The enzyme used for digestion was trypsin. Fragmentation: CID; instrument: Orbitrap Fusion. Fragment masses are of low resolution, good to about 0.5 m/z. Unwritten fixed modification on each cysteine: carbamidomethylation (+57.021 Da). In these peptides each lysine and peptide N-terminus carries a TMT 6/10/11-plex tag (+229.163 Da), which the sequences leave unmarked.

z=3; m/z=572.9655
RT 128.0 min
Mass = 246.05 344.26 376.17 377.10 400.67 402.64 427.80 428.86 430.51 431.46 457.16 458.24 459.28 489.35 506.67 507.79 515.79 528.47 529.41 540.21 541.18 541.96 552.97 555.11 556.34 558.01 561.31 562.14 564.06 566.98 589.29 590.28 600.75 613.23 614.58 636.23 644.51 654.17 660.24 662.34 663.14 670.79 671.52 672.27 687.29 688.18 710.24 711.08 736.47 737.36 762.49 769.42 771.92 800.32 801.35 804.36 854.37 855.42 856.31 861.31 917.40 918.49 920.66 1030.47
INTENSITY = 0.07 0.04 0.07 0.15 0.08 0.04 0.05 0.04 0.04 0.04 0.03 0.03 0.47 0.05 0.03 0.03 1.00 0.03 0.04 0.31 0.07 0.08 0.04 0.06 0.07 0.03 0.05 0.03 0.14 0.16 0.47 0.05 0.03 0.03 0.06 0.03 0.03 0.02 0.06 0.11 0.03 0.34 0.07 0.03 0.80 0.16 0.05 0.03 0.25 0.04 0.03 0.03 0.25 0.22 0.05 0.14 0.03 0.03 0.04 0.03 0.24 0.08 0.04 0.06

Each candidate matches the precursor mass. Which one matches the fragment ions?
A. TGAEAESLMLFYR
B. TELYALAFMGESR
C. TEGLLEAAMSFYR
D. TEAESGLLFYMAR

Chosen: D (TEAESGLLFYMAR). Matched b and y ions: 2 for A, 2 for B, 1 for C and 13 for D.

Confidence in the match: 0.99
Labelled peaks: 246.05 y2, 377.10 y3, 540.21 y4, 687.29 y5, 800.32 y6, 400.67 y6++, 457.16 y7++, 529.41 y9++, 660.24 b4, 804.36 b6, 402.64 b6++, 917.40 b7, 459.28 b7++, 1030.47 b8, 515.79 b8++, 589.29 b9++, 670.79 b10++, 736.47 b11++, 771.92 b12++, 662.34 b10-H2O++ or b10-NH3++, 566.98 precursor-H2O+++, 541.18 y4 M+1, 688.18 y5 M+1, 801.35 y6 M+1, 918.49 b7 M+1